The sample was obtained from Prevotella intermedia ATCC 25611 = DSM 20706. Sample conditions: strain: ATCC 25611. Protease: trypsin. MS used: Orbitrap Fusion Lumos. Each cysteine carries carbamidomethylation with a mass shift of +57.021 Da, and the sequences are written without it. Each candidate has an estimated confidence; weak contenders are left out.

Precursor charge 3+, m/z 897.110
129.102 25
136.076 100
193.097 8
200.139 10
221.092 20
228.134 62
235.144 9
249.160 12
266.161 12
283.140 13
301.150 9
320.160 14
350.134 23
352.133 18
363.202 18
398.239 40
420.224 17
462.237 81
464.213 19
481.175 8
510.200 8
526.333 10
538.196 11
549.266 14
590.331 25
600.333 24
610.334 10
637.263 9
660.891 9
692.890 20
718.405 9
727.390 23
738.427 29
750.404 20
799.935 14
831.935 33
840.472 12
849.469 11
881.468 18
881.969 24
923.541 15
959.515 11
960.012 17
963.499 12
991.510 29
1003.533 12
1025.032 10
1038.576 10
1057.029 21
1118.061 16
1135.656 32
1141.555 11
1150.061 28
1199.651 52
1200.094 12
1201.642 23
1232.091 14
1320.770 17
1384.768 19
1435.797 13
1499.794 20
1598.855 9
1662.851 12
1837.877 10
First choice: GGIYGEMGYVYN(deam)GKPVYLHKPM(ox)AK
Confidence: 0.50
Could also be: GGLYGEMGYVYN(deam)GKPVYLHKPM(ox)AK 0.50
Mass alone cannot separate the I and L versions.
Assignments, assuming the first: y1-H2O+ (129.10), immonium Y (136.08), int. YG-CO (193.10), a3+ (200.14), int. YG (221.09), b3+ (228.13), int. HK (266.16), int. N(deam)GK (301.15), int. GYV (320.16), int. YGE (350.13), int. MGY (352.13), y4-CH4SO+ (398.24), y4+ (462.24), int. YN(deam)GK (464.21), int. YGEM (481.18), y5-CH4SO+ (526.33), y5+ (590.33), y10++ (600.33), int. PVYLH (610.33), y12-CH4SO++ (660.89), y12++ (692.89), y13-CH4SO++ (718.41), y6+ (727.39), int. PVYLHK (738.43), y13++ (750.40), y14-CH4SO++ (799.94), y14++ (831.94), y7+ (840.47), y15-CH4SO++ (849.47), y15++ (881.47), y15++ iso1 (881.97), y17-CH4SO++ (959.52), y17-CH4SO++ iso1 (960.01), y17++ (991.51), y8+ (1003.53), y18-CH4SO++ (1025.03), y18++ (1057.03), y20-CH4SO++ (1118.06), y10-CH4SO+ (1135.66), y20-NH3++ (1141.56), y20++ (1150.06), y10+ (1199.65), y12-CH4SO+ (1320.77), y12+ (1384.77), y13-CH4SO+ (1435.80), y13+ (1499.79), y14-CH4SO+ (1598.86), y14+ (1662.85)